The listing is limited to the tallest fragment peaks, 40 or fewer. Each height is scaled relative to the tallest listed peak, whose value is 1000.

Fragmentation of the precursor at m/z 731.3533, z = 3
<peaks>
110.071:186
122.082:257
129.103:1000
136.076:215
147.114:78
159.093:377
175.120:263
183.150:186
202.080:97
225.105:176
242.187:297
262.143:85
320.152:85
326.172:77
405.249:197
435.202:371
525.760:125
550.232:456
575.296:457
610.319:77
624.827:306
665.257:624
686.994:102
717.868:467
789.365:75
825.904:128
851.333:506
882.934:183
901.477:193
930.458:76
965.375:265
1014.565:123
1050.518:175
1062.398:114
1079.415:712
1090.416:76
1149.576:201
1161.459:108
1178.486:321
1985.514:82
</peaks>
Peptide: LKYPIDNGIVNNWDDMER [firm]
Monoisotopic mass: 2191.0368 Da; Error: +0.6 ppm; Observed mass: 2191.038 Da; Specificity: one end was not made by the enzyme
Fragment assignments:
<peaks>
110.071:186 <?>
122.082:257 <?>
129.103:1000 <?>
136.076:215 <Y immonium>
147.114:78 <?>
159.093:377 <W immonium>
175.120:263 <y1>
183.150:186 <?>
202.080:97 <?>
225.105:176 <?>
242.187:297 <b2>
262.143:85 <?>
320.152:85 <?>
326.172:77 <int(PID)>
405.249:197 <b3>
435.202:371 <y3>
525.760:125 <?>
550.232:456 <y4>
575.296:457 <?>
610.319:77 <int(PIDNGI)>
624.827:306 <?>
665.257:624 <y5>
686.994:102 <?>
717.868:467 <?>
789.365:75 <?>
825.904:128 <?>
851.333:506 <y6>
882.934:183 <?>
901.477:193 <b8>
930.458:76 <?>
965.375:265 <y7>
1014.565:123 <b9>
1050.518:175 <?>
1062.398:114 <y8-NH3>
1079.415:712 <y8>
1090.416:76 <?>
1149.576:201 <?>
1161.459:108 <y9-NH3>
1178.486:321 <y9>
1985.514:82 <?>
</peaks>

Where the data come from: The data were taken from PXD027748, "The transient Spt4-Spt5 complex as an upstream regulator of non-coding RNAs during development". The sample analysed here came from Paramecium tetraurelia. Sample conditions: material: whole-cell extract; time: beginning of sexual cycle (meiosis); medium: WGP medium, then starved; extract: anti-FLAG immunoprecipitate. Cleaved with trypsin. Source instrument: Q Exactive.